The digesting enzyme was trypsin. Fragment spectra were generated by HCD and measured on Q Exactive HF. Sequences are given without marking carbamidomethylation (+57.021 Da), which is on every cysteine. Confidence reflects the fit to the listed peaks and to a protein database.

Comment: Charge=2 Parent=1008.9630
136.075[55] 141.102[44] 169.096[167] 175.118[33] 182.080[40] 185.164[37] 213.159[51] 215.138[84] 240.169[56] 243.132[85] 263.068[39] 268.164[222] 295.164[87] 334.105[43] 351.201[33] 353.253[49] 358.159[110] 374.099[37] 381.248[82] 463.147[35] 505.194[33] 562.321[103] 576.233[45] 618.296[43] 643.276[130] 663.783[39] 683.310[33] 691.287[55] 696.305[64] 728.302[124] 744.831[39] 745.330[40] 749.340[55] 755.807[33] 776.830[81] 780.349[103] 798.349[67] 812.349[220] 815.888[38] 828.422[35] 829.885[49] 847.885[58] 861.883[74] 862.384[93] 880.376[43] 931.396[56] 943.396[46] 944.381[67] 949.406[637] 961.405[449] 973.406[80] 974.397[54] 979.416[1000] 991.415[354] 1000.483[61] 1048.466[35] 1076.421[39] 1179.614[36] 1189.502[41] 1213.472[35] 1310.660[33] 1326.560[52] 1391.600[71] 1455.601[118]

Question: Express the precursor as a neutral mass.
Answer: (m/z − 1.00728) × 2 = 2015.911 Da.

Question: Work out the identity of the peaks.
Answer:
y1 +Y: 182.080
y2 +L: 295.164
y5 +PAV: 562.321
y7 +HE: 828.422
y10 +THL: 1179.614
y11 +M: 1310.660
b2 +IE: 243.132
b3 +D: 358.159
b4 +M(+15.99): 505.194
b5 +A: 576.233
b9: 1076.421
b10 +L: 1189.502
b11 +H: 1326.560
b11++: 663.783
b12 +E: 1455.601
b12++: 728.302
b13++ +P: 776.830
b14++ +A: 812.349
b15++ +V: 861.883
b6-CH4SO: 643.276
b12-CH4SO: 1391.600
a2: 215.138
int PAV: 268.164
int DM(+15.99)A: 334.105
int PAVL: 381.248
int EDM(+15.99)A: 463.147
Y immonium: 136.075
b15++ M+1: 862.384

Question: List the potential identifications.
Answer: IEDM(+15.99)AMMTHLHEPAVLY 95%

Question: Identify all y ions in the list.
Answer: y1, y2, y5, y7, y10 and y11.

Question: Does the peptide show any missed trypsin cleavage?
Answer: None present.